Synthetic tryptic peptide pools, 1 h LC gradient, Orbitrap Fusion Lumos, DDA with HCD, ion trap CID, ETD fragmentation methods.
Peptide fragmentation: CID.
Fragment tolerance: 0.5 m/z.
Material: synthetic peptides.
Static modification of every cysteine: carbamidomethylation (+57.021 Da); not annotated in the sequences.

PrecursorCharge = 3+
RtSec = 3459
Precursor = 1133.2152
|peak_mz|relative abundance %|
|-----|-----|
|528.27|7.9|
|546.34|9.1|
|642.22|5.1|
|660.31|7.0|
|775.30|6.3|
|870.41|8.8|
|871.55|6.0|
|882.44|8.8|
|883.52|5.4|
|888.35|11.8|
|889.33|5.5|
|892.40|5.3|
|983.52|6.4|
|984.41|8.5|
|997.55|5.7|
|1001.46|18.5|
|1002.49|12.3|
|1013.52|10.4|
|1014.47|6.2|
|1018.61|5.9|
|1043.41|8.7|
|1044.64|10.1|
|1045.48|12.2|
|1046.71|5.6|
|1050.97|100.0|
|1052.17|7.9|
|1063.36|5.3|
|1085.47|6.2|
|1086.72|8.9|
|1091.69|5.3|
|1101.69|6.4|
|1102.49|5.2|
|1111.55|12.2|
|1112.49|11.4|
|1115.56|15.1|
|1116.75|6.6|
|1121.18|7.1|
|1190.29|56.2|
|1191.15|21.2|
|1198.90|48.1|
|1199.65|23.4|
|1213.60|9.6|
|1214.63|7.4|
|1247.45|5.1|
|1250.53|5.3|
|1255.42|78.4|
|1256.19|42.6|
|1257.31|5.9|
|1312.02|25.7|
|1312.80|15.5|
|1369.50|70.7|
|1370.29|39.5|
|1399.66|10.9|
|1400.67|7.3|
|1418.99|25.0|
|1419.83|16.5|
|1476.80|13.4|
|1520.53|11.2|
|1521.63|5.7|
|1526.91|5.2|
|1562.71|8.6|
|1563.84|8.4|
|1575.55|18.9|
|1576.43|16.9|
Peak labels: [(546.34, "y5"), (1013.52, "y9"), (1213.60, "y11 +SL"), (1399.66, "y12 +W"), (1562.71, "y13 +Y"), (1198.90, "y20^2"), (1255.42, "y21^2 +L"), (1312.02, "y22^2 +I"), (1369.50, "y23^2 +D"), (1418.99, "y24^2 +V"), (1526.91, "y26^2 +TD"), (1575.55, "y27^2 +P"), (1050.97, "y27^3"), (660.31, "b6"), (775.30, "b7 +D"), (888.35, "b8 +I"), (1001.46, "b9 +L"), (528.27, "y5-H2O"), (642.22, "b6-H2O"), (870.41, "b8-H2O"), (983.52, "b9-H2O"), (1111.55, "b10-H2O"), (871.55, "b8-H2O+i"), (889.33, "b8+i"), (1002.49, "b9+i"), (1014.47, "y9+i"), (1214.63, "y11+i"), (1400.67, "y12+i"), (1563.84, "y13+i")]
Candidate: CSPTDVDILQPSFNFLYWSLHQTTPSSQK selected as M+1
Est. probability: 0.40
Competing matches: CSPTDVDILQPSFNFLYWSLHQ[Deamidated]TTPSSQK (confidence 0.25); CSPTDVDILQPSFN[Deamidated]FLYWSLHQTTPSSQK (confidence 0.10); other (confidence 0.25)
Neutral mass: 3396.624 Da (M+1 peak)